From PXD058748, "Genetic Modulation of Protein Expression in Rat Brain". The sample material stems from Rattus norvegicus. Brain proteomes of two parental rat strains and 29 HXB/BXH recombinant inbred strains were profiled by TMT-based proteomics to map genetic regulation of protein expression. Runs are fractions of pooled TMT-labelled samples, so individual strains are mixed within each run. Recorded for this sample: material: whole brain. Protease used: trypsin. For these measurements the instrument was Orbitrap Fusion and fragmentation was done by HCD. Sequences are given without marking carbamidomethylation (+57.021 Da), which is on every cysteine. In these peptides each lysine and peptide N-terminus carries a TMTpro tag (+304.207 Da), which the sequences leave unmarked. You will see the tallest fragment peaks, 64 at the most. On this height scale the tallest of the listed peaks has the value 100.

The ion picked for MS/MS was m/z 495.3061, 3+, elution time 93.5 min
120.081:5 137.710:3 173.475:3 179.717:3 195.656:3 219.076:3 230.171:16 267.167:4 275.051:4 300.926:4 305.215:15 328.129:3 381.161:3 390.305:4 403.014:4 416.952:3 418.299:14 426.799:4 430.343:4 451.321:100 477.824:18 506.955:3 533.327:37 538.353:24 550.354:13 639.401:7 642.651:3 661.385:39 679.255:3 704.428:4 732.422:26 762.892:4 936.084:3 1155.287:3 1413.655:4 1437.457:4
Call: IDQALTSK
Chance of being right: 0.99
Calculated mass: 1482.8903 Da
Error: +4.2 ppm
Matched intensity: 68%
Bond coverage: 7 of 7
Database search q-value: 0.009
From protein: RNA polymerase II-associated protein 3 (Rpap3, Q68FQ7)
Residues: 244-251
Protein's organism: Rattus norvegicus
Precursor neutral mass: 1482.896 Da
Residues the ladder does not order: none
What each peak is:
305.215 → intact tag
390.305 → a1
418.299 → b1
451.321 → y1
533.327 → b2
538.353 → y2
639.401 → y3
661.385 → b3
704.428 → a4
732.422 → b4